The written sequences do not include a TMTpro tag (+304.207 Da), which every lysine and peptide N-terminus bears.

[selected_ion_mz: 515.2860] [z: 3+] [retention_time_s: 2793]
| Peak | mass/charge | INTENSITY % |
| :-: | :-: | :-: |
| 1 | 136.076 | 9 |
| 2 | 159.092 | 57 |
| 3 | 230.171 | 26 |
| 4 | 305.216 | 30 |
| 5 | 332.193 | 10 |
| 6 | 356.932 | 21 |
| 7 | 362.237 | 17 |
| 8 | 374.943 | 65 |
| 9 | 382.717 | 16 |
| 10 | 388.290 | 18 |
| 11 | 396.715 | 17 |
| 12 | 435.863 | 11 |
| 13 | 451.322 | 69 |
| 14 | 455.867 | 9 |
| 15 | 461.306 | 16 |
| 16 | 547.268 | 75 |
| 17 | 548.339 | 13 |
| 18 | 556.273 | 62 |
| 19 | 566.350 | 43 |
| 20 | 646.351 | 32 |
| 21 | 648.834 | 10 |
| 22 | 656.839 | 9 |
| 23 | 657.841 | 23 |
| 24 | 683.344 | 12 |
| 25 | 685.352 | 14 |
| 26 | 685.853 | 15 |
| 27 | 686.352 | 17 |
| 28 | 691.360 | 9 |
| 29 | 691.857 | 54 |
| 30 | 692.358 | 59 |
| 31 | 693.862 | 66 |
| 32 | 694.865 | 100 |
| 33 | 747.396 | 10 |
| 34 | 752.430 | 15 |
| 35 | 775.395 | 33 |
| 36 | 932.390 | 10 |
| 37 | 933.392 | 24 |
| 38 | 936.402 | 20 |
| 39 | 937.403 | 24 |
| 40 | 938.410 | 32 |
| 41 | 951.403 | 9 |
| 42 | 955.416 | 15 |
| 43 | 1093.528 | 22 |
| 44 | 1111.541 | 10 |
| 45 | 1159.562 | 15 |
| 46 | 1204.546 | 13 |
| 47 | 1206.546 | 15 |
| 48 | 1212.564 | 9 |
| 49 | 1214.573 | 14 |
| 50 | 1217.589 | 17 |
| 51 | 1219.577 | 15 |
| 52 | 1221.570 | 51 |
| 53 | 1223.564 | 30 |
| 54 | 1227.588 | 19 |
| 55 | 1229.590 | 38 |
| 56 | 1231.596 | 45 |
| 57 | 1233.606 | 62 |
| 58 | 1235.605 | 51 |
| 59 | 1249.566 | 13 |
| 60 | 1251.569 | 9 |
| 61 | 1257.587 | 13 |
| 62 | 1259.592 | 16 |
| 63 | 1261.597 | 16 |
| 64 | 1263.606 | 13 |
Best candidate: SRDEWDK
Assignment confidence: 0.99
Chemical formula: C55[13C]14H108N14[15N]4O21
Theoretical neutral mass: 1542.8288 Da
Precursor mass error: +4.8 ppm
Cleavages seen: 4 of 6
Protein's organism: Mus musculus
Measured neutral mass: 1542.836 Da
Peak annotations: 547.268 -> b(6) 2+; 451.322 -> y(1); 159.092 -> immonium W; 566.350 -> y(2); 775.395 -> b(4)-NH3; 646.351 -> b(3)-NH3; 305.216 -> intact tag; 1093.528 -> b(6); 396.715 -> b(4) 2+; 752.430 -> y(3); 548.339 -> y(2)-H2O; 332.193 -> b(3) 2+

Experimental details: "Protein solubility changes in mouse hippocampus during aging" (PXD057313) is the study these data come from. The sample analysed here came from Mus musculus. The sample: run type: fraction series; material: hippocampus; fraction: 34. Cleavage enzyme: trypsin. Mass spectrometer: Orbitrap Exploris 480. Fragmentation method: HCD.